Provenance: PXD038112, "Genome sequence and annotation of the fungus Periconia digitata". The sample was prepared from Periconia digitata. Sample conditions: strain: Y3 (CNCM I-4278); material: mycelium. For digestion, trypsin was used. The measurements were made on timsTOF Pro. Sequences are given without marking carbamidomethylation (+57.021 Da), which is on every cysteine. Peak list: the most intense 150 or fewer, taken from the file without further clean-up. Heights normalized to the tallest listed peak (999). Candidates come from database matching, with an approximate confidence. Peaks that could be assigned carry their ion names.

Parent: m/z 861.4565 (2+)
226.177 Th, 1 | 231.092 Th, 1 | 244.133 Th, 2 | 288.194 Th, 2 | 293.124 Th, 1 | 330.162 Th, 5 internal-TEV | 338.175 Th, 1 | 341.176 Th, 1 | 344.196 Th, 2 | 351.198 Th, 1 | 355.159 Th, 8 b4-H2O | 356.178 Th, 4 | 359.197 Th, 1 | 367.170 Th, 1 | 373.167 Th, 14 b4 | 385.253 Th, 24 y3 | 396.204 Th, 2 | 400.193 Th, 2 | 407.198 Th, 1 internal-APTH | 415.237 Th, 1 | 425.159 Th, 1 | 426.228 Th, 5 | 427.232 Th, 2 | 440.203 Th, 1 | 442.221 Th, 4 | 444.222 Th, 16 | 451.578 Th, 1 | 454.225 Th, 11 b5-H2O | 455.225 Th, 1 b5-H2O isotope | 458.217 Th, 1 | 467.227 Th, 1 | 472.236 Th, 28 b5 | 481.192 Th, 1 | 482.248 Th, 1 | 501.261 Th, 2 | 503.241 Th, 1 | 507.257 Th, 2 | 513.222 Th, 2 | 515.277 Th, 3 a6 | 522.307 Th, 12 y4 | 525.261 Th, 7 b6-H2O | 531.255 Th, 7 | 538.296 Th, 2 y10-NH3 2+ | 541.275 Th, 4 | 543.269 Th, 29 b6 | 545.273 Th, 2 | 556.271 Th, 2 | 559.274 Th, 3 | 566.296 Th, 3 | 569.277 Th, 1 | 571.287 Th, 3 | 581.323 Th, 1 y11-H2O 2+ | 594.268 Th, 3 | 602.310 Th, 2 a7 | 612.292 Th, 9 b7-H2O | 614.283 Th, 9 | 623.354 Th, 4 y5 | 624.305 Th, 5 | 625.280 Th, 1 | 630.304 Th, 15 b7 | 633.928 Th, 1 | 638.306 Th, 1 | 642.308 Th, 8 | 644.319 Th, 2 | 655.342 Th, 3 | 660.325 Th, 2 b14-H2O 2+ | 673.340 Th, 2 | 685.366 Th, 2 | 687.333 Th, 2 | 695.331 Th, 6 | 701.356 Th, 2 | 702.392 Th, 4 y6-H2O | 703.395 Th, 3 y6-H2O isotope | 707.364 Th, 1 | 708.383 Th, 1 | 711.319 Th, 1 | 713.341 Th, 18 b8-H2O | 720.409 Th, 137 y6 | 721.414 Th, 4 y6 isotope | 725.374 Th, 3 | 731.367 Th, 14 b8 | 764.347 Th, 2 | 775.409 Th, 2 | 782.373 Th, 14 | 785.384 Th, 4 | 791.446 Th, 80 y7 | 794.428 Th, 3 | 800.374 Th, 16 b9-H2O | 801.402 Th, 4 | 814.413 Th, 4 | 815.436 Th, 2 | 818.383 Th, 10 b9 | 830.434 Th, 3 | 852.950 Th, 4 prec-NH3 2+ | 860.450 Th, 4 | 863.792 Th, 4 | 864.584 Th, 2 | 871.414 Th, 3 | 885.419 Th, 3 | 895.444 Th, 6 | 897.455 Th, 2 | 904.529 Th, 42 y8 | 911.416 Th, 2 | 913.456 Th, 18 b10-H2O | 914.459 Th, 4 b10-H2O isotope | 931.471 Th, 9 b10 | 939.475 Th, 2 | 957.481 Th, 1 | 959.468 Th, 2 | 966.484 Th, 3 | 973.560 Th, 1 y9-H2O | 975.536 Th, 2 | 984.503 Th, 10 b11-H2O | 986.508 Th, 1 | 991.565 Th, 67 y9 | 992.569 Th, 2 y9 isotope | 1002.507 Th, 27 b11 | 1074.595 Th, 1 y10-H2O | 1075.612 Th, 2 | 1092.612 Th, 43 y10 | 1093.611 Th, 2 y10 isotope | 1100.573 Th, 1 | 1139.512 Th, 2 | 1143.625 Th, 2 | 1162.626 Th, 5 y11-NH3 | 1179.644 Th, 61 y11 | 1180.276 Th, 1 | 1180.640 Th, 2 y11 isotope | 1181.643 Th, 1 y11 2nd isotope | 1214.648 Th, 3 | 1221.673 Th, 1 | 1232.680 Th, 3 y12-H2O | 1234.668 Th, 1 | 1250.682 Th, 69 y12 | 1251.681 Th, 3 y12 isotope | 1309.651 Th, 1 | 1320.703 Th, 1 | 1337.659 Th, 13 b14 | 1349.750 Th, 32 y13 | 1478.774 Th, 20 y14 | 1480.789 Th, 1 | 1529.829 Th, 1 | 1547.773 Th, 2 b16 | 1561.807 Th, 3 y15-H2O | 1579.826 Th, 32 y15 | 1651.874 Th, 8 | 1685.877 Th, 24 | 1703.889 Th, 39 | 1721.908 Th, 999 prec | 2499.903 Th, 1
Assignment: AATEVASTSLAPTHPIR
Probability: 0.99
Elemental formula: C74H124N22O25
Calculated mass: 1720.9108 Da
Precursor mass error: -7.2 ppm
Explained intensity: 86%
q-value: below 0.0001
Source protein: 14-3-3 domain-containing protein (PDIGIT_LOCUS12876, A0A9W4UN16)
Location: 153-169
Protein's organism: Periconia digitata
Neutral mass: 1720.898 Da
Order not fixed by the main ion series: P15-I16